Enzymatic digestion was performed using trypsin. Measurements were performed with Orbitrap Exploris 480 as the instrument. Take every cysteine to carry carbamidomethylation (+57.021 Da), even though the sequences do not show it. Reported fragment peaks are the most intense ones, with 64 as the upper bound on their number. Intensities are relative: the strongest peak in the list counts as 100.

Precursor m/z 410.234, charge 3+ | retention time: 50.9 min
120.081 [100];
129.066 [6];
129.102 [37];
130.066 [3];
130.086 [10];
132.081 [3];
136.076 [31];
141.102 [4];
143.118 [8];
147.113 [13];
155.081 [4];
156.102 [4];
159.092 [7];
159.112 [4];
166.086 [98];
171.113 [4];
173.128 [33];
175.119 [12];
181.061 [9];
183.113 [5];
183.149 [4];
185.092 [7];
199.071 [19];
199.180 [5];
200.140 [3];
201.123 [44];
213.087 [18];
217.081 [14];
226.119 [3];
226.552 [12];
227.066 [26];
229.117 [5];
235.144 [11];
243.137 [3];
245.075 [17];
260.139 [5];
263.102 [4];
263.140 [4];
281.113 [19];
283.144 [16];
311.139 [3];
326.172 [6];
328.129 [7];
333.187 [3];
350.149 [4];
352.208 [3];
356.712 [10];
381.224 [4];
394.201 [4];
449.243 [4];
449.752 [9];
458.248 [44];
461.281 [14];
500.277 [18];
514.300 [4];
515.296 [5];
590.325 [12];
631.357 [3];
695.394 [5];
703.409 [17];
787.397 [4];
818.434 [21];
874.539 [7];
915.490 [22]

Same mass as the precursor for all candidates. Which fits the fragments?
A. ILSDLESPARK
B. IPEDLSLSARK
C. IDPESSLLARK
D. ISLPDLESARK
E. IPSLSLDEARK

D, that is, ISLPDLESARK.

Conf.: very high
Explained peaks: y1-H2O = 129.102, y1-NH3 = 130.086, y1 = 147.113, a2 = 173.128, b2-H2O = 183.113, b2 = 201.123, internal LPD = 326.172, y6 2+ = 352.208, y8-H2O 2+ = 449.243, y8 2+ = 458.248, y4 = 461.281, y5 = 590.325, y6 = 703.409, y7 = 818.434, y8 = 915.490